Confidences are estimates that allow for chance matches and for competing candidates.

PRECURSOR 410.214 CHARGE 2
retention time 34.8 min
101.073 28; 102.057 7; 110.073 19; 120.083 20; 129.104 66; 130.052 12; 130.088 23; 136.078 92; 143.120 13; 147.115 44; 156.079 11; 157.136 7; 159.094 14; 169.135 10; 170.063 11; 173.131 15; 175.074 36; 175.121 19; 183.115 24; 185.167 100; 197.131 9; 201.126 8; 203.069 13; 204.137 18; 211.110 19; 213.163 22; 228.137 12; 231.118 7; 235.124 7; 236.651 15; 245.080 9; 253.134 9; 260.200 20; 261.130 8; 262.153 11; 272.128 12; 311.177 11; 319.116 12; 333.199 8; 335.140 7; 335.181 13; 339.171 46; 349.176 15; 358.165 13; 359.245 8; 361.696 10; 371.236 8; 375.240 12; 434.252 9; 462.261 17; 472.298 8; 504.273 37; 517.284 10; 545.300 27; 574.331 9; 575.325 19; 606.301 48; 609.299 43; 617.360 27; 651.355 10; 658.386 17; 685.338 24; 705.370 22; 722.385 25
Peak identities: 147.115 -> y1 +K, 260.200 -> y2 +I, 504.273 -> y4 +DE, 617.360 -> y5 +L, 203.069 -> b2 +DS, 129.104 -> y1-18, 130.088 -> y1-17, 371.236 -> y3-18, 175.074 -> a2, 102.057 -> immonium E
Peptide call: DSLDEIK, 0.45 / DSLDELK, 0.45
Precursor neutral mass: 818.413 Da

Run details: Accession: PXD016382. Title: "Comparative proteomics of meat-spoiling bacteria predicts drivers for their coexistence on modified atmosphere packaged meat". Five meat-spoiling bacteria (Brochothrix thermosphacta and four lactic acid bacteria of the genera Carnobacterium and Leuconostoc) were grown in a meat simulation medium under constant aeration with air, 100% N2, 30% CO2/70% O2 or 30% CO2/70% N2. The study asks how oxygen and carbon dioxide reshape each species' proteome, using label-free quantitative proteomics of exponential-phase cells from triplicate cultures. Sample details: material: bacterial cells; medium: meat simulation medium; time: exponential growth phase. Digestion was done with trypsin. Precursors were fragmented using HCD; instrument: Q Exactive HF-X.